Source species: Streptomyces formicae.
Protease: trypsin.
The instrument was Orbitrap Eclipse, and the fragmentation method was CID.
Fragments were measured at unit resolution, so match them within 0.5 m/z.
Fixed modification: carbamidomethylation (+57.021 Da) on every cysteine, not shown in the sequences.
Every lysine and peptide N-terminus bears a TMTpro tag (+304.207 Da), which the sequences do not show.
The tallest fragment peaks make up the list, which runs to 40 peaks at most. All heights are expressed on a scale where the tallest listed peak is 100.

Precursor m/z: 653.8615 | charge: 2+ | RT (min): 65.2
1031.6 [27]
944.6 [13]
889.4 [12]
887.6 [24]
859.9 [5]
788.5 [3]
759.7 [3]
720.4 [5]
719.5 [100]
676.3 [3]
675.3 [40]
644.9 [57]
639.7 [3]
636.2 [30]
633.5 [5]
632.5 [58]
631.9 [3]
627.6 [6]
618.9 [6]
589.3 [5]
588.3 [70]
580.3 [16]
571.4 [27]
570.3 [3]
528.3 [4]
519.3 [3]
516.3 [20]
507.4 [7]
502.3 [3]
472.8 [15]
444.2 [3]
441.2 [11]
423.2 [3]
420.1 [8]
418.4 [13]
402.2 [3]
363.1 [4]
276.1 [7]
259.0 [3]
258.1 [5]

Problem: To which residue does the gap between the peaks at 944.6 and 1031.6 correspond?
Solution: Subtraction gives 87.0, which matches the residue mass of serine (S) (87.0).

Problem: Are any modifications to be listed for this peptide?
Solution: Modifications to report: none.

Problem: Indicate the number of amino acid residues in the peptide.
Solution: 10 residues.

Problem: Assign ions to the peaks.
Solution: y_2 +QE (276.1) | y_3 +S (363.1) | y_4 +G (420.1) | y_6 +PA (588.3) | y_7 +S (675.3) | y_9 +TI (889.4) | b_1 +L (418.4) | b_2 +T (519.3) | b_3 +I (632.5) | b_4 +S (719.5) | b_6 +PA (887.6) | b_7 +G (944.6) | b_8 +S (1031.6) | y_2-H2O (258.1) | y_4-H2O (402.2) | y_6-H2O (570.3) | y_6-NH3 (571.4) | prec-H2O++ (644.9) | y_6 M+1 (589.3) | b_3 M+1 (633.5) | y_7 M+1 (676.3) | b_4 M+1 (720.4)

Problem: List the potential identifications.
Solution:
* LTISPAGSQE (confidence 0.99)

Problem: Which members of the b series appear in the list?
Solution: b1, b2, b3, b4, b6, b7 and b8.